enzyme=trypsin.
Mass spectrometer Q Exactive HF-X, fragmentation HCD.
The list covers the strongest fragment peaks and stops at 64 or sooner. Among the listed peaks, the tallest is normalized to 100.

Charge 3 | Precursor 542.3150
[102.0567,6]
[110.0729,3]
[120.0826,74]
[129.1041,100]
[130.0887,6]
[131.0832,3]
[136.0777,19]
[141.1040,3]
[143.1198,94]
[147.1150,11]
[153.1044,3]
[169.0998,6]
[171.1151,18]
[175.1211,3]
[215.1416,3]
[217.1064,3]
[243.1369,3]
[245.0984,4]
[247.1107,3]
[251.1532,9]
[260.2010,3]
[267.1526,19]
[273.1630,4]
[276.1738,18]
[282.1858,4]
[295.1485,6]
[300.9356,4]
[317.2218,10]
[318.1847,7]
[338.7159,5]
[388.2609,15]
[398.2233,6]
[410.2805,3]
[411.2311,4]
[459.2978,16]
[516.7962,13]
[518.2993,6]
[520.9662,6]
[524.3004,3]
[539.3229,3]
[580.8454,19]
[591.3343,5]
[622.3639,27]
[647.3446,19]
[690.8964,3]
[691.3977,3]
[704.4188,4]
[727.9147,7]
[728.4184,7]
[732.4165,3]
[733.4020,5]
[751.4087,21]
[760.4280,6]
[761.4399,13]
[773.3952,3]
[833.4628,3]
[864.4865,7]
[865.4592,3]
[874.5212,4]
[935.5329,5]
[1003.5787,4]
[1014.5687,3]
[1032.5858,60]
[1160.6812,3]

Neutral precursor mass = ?
The calculation (m/z − 1.00728) × 3 returns 1623.923 Da.

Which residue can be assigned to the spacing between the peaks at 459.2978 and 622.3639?
The separation is 163.0661, consistent with tyrosine (Y) at residue mass 163.0633.

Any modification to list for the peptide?
No reportable modification.

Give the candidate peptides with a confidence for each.
GLFFKPAIEYAAGLK, probability 99%

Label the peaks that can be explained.
imm. E: 102.0567
imm. F: 120.0826
y1-H2O+: 129.1041
y1-NH3+: 130.0887
imm. Y: 136.0777
PA-CO internal: 141.1040
a2+: 143.1198
y1+: 147.1150
b2-H2O+: 153.1044
PA internal: 169.0998
b2+: 171.1151
IE-CO internal: 215.1416
IE internal: 243.1369
y2+: 260.2010
FF-CO internal: 267.1526
FK internal: 276.1738
PAI internal: 282.1858
FF internal: 295.1485
y3+: 317.2218
b3+: 318.1847
y4+: 388.2609
KPAI internal: 410.2805
PAIE internal: 411.2311
y5+: 459.2978
y10++: 516.7962
y11++: 580.8454
y6+: 622.3639
y13++: 727.9147
y13++ iso1: 728.4184
y7-H2O+: 733.4020
y7+: 751.4087
b7+: 761.4399
y8+: 864.4865
y9+: 935.5329
b9+: 1003.5787
y10-H2O+: 1014.5687
y10+: 1032.5858
y11+: 1160.6812

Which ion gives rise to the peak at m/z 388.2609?
The peak at m/z 388.2609 belongs to y4+, i.e. the last 4 residues (AGLK), charge 1+.

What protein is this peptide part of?
Glycosyltransferase family 2 protein (KII88_09670, A0AB35G1L2, Leuconostoc gelidum), residues 294 to 308 (not unique: other genes encoding it, 1).

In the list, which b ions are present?
b2, b3, b7 and b9.